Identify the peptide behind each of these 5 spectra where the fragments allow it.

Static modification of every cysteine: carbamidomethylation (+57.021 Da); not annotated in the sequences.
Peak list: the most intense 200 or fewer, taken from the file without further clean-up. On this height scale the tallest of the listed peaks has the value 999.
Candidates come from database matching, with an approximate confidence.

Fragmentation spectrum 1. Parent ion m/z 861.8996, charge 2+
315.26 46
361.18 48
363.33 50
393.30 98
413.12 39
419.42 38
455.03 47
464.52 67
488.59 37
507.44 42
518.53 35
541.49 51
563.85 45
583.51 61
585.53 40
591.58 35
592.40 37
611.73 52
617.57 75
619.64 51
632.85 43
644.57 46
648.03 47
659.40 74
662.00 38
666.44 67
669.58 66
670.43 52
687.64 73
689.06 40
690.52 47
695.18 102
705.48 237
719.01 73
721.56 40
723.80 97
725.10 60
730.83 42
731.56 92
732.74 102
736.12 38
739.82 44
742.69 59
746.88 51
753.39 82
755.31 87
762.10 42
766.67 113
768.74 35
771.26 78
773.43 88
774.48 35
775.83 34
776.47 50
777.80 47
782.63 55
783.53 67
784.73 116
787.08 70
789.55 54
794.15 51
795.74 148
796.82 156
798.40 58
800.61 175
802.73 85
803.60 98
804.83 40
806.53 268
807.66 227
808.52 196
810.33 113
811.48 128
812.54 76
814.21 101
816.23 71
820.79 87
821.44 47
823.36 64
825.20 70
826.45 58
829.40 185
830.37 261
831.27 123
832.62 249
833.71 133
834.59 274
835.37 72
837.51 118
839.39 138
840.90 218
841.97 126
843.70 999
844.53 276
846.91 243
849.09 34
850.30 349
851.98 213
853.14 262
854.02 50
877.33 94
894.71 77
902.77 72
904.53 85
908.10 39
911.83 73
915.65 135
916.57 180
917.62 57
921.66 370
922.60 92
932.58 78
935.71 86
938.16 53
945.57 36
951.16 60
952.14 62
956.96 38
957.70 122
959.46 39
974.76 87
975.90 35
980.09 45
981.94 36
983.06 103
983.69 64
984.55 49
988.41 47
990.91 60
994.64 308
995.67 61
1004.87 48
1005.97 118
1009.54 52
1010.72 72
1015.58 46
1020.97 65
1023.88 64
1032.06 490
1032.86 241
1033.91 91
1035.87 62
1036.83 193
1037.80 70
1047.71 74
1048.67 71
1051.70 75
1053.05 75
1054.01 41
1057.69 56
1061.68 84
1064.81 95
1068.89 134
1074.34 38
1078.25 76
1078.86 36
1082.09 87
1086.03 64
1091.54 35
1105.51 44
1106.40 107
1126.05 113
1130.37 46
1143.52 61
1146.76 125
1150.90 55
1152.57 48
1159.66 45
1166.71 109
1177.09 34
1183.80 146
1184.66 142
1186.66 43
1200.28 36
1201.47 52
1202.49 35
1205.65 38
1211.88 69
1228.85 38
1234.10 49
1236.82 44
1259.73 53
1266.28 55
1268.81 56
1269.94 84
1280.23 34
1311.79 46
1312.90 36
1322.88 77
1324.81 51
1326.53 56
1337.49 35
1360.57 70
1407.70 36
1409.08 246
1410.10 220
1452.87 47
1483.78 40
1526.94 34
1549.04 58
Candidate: PGCPGAFDLSQEAFAR
Probability: 0.85
Could also be: none found
Molecular formula: C75H111N21O24S
Monoisotopic mass: 1721.7832 Da
Precursor mass error: +0.9 ppm
Matched intensity: 13%
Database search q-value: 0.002
Identified fragments: y3 at 393.30, y4 at 464.52, y6 at 721.56, y8 at 921.66, y9 at 1036.83, y10 at 1183.80, y12 at 1311.79, y13 at 1409.08, b3 at 315.26, b7 at 687.64, b9 at 915.65, b12 at 1259.73, y10-NH3 at 1166.71, y11-H2O at 1236.82, b7-H2O at 669.58, p-H2O++ at 853.14, y8 13C at 922.60, y9 13C at 1037.80, y13 13C at 1410.10

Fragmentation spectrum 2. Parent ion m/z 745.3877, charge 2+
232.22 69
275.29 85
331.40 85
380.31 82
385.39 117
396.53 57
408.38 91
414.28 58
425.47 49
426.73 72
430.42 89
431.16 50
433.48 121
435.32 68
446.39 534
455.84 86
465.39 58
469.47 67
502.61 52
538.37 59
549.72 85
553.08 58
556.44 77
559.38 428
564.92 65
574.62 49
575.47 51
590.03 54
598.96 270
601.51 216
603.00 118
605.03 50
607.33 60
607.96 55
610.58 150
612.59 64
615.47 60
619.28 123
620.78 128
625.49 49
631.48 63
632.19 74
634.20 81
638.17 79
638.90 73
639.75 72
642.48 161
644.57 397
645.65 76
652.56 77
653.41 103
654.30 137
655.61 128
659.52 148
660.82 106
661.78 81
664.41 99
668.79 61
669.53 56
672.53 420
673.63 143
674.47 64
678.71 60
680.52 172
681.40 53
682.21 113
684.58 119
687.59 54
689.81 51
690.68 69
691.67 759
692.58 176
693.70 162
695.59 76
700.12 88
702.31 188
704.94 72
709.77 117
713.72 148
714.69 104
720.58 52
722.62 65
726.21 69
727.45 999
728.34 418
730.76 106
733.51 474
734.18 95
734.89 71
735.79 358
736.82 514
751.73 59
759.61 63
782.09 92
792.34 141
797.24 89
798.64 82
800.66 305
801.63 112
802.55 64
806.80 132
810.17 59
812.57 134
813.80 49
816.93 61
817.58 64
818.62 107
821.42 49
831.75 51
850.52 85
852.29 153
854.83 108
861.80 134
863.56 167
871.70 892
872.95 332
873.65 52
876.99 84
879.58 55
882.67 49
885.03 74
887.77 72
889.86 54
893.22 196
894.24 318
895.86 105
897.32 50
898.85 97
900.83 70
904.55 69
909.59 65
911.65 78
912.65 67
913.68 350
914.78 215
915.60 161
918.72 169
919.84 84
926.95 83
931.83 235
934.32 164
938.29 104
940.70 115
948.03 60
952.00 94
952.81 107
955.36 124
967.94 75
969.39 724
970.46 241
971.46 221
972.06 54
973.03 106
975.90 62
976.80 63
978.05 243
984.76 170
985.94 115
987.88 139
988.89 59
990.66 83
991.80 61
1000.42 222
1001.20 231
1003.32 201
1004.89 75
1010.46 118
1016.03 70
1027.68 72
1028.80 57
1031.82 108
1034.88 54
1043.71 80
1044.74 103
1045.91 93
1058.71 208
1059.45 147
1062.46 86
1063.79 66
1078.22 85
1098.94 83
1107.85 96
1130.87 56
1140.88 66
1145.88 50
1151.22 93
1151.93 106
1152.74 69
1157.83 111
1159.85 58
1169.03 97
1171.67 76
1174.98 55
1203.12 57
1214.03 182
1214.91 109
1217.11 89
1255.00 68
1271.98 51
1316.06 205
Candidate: EFN(deam)NIAQILGDVR
Probability: 0.75
Could also be: EFNN(deam)IAQILGDVR - 0.25
The doubt is over which residue is modified.
Identified fragments under the best match: y4 at 446.39, y5 at 559.38, y6 at 672.53, y7 at 800.66, y8 at 871.70, y9 at 984.76, b9 at 1044.74, b5-H2O at 601.51, b8-H2O at 913.68, b9-NH3 at 1027.68, p-H2O++ at 736.82, y6 13C at 673.63, y7 13C at 801.63, b8-H2O 13C at 914.78, y9 13C at 985.94, b9-NH3 13C at 1028.80

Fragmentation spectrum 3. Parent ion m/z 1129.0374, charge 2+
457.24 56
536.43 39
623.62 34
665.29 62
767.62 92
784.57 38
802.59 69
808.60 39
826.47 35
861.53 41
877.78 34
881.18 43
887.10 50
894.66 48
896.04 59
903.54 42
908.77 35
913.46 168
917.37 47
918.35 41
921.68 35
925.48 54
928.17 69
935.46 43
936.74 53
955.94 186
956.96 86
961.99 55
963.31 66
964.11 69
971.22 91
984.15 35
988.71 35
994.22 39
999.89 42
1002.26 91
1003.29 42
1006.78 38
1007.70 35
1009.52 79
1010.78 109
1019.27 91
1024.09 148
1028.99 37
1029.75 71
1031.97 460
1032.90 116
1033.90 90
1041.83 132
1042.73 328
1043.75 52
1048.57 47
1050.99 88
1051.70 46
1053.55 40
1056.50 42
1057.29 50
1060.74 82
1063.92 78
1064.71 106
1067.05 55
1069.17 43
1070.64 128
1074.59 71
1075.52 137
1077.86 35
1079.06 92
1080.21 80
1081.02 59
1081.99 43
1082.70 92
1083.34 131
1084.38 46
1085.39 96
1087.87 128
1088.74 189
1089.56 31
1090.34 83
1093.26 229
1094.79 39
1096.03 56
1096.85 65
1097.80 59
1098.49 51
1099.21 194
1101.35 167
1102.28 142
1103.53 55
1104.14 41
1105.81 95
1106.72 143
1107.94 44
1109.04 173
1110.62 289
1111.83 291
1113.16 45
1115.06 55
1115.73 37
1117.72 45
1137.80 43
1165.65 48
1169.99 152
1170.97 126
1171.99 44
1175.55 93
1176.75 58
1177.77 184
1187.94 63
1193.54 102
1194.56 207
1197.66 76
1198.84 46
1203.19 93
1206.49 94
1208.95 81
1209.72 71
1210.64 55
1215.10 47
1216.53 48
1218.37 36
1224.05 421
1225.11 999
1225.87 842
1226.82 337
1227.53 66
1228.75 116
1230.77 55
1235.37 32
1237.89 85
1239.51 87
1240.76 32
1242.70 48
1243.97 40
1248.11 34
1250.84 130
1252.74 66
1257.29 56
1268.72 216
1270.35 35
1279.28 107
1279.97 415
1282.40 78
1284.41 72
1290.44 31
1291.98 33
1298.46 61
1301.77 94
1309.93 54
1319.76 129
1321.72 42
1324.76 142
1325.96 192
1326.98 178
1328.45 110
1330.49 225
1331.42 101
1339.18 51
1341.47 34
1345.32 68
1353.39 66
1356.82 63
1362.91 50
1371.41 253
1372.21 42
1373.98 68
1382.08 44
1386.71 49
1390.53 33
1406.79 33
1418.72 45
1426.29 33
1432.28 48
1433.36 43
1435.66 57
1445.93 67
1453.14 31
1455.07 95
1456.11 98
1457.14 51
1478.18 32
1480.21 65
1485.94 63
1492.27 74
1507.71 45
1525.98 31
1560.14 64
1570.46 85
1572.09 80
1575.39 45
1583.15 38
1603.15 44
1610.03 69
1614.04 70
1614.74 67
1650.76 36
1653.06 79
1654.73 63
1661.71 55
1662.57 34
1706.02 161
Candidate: EWGETAQEGVQFQTEYVVR with an M+1 precursor
Probability: 0.40
Could also be: none found
Identified fragments: y4 at 536.43, y7 at 894.66, y8 at 1041.83, y9 at 1169.99, y10 at 1268.72, y11 at 1325.96, y12 at 1455.07, y17++ at 971.22, b7 at 802.59, b9 at 988.71, b10 at 1087.87, b12 at 1362.91, y10-H2O at 1250.84, b7-H2O at 784.57, b8-H2O at 913.46, b10-NH3 at 1070.64, a8 at 903.54, y9 13C at 1170.97, y11 13C at 1326.98, y12 13C at 1456.11

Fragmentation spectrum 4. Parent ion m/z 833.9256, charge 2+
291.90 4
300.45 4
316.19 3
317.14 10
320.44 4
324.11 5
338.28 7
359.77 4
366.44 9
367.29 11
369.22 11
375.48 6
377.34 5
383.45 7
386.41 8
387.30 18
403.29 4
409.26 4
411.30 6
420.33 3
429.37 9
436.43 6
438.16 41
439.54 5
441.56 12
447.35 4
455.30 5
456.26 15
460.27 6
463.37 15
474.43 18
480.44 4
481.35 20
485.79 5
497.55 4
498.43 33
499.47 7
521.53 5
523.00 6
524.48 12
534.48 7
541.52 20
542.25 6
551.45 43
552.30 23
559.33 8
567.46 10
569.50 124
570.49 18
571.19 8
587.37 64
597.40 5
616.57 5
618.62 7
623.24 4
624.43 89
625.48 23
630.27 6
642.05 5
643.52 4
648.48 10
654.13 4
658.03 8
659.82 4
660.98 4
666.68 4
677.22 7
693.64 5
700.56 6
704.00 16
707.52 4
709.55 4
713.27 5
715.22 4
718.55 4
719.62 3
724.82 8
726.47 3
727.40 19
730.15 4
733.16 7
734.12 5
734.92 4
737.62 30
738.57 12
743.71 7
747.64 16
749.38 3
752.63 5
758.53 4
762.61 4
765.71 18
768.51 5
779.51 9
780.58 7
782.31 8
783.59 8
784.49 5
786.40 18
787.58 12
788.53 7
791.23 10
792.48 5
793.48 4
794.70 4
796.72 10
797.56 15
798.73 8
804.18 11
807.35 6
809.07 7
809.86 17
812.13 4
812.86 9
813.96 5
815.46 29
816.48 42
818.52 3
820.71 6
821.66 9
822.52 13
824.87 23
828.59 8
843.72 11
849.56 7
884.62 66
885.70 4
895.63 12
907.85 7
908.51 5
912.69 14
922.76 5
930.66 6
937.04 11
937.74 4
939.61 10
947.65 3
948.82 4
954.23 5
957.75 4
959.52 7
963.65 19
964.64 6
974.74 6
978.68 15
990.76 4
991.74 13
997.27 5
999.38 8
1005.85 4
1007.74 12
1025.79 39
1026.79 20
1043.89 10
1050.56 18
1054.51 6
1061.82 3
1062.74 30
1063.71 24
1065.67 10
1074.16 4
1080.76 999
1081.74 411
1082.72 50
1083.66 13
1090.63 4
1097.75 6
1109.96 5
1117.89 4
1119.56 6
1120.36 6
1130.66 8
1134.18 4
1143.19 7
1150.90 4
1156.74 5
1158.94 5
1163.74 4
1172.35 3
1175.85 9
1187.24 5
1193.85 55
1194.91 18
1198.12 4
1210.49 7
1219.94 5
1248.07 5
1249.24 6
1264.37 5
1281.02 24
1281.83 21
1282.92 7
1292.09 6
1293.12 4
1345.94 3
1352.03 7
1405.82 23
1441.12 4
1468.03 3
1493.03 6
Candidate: SLDASIPVFLGW(kyn)DSR
Probability: 0.85
Could also be: none found
Molecular formula: C75H115N19O24
Monoisotopic mass: 1665.8362 Da
Precursor mass error: +0.2 ppm
Matched intensity: 57%
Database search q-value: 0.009
Identified fragments: y5 at 624.43, y6 at 737.62, y7 at 884.62, y9 at 1080.76, y10 at 1193.85, y11 at 1281.02, b6 at 587.37, b13 at 1405.82, y9-H2O at 1062.74, b6-H2O at 569.50, b10-H2O at 1025.79, b6-H2O 13C at 570.49, y5 13C at 625.48, y6 13C at 738.57, y7 13C at 885.70, b10-H2O 13C at 1026.79, y9 13C at 1081.74, y10 13C at 1194.91, y11 13C at 1281.83

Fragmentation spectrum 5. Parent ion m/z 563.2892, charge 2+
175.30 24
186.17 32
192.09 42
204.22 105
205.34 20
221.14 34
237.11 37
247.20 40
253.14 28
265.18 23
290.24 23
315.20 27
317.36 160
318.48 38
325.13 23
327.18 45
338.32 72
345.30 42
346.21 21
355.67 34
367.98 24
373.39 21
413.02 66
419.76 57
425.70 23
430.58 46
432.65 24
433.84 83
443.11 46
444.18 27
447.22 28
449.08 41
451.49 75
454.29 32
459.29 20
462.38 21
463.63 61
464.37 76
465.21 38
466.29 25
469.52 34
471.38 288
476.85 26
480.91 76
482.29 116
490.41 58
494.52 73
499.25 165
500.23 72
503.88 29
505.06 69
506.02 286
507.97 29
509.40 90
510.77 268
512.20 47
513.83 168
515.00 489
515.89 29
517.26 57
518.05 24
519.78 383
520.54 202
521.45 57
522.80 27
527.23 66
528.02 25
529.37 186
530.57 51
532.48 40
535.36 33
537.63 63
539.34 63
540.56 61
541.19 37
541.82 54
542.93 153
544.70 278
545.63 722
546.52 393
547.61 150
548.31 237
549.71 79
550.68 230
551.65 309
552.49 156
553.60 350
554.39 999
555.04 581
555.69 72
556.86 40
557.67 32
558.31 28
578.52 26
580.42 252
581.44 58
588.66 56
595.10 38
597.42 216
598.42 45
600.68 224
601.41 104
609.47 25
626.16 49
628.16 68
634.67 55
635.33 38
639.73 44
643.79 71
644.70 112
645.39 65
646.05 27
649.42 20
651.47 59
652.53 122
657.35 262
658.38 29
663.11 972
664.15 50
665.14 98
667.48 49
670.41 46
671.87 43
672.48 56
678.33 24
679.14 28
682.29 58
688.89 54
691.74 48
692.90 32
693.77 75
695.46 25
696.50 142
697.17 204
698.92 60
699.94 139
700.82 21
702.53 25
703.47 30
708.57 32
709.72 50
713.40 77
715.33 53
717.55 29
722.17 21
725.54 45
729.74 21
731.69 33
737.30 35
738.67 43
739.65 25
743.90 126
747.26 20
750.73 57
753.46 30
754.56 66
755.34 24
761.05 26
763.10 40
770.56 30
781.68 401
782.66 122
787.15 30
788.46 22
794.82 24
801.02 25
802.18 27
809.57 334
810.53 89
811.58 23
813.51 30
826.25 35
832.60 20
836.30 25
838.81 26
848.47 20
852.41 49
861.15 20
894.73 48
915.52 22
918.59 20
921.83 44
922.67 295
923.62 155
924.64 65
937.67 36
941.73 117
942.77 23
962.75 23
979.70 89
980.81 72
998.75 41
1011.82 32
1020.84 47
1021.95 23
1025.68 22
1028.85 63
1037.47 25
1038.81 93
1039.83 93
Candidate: PSCHDVILGK
Probability: 0.99
Could also be: none found
Molecular formula: C48H80N14O15S
Monoisotopic mass: 1124.5648 Da
Precursor mass error: -0.9 ppm
Matched intensity: 23%
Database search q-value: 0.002
Identified fragments: y2 at 204.22, y3 at 317.36, y6 at 644.70, y7 at 781.68, y8 at 941.73, y8++ at 471.38, y9++ at 515.00, b3 at 345.30, b4 at 482.29, b5 at 597.42, b6 at 696.50, b7 at 809.57, b8 at 922.67, b9 at 979.70, b4-H2O at 464.37, p-H2O++ at 554.39, b5 13C at 598.42, y7 13C at 782.66, b7 13C at 810.53, y8 13C at 942.77

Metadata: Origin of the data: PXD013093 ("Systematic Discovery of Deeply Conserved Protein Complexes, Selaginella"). The analysed material came from Selaginella moellendorffii. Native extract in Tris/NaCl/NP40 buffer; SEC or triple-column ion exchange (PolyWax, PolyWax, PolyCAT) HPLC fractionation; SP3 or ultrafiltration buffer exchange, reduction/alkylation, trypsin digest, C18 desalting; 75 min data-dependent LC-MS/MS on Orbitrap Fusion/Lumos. Proteolysis: trypsin. The instrument was Orbitrap Fusion Lumos. Fragment tolerance: 0.5 m/z.